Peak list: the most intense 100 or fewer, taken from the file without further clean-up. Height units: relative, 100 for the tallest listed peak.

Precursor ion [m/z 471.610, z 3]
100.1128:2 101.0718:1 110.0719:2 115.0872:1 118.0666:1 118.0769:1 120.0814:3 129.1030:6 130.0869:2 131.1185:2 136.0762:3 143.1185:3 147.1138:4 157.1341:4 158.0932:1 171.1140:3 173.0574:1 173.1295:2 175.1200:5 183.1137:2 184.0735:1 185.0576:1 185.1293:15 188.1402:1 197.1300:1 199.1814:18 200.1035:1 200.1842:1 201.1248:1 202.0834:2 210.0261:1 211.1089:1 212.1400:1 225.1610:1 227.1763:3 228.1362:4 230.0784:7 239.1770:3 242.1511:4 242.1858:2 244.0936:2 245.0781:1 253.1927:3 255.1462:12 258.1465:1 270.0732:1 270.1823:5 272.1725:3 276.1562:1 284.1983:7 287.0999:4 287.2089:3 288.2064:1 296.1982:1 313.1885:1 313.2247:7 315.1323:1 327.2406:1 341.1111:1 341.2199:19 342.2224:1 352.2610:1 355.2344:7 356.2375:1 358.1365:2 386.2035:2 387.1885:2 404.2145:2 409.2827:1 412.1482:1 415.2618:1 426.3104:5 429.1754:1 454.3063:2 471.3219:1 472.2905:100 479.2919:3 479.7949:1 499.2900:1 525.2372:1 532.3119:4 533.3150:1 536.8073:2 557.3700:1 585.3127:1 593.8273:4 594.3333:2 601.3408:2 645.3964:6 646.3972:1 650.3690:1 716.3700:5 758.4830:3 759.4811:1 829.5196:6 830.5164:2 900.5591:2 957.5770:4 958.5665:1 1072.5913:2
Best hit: IINDGAAILKQEK 99%
Molecular formula: C62H109N17O20 | Calculated monoisotopic mass: 1411.8035 Da | Observed mass: 1411.808 Da | Order not fixed by the main ion series: none
Fragment assignments: imm Q = 101.0718; y1-H2O = 129.1030; y1-NH3 = 130.0869; y1 = 147.1138; a2 = 199.1814; int GAA = 200.1035; a2 13C = 200.1842; b2 = 227.1763; int DGA = 244.0936; y2-H2O = 258.1465; y2 = 276.1562; int NDG = 287.0999; int GAAI = 313.1885; a3 = 313.2247; int DGAA = 315.1323; b3 = 341.2199; b3 13C = 342.2224; int NDGA = 358.1365; y3-H2O = 386.2035; y3-NH3 = 387.1885; y3 = 404.2145; y7^2+ = 415.2618; int AILK = 426.3104; y9^2+ = 479.2919; y9^2+ 13C = 479.7949; int LKQE = 499.2900; y4 = 532.3119; y4 13C = 533.3150; y10^2+ = 536.8073; y11-NH3^2+ = 585.3127; y11^2+ = 593.8273; y11^2+ 13C = 594.3333; y5 = 645.3964; y5 13C = 646.3972; y12^2+ = 650.3690; y6 = 758.4830; y6 13C = 759.4811; y7 = 829.5196; y7 13C = 830.5164; y8 = 900.5591; y9 = 957.5770

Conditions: The study covers Mus musculus and Rattus norvegicus. Digest: trypsin. Fragmentation mode: HCD.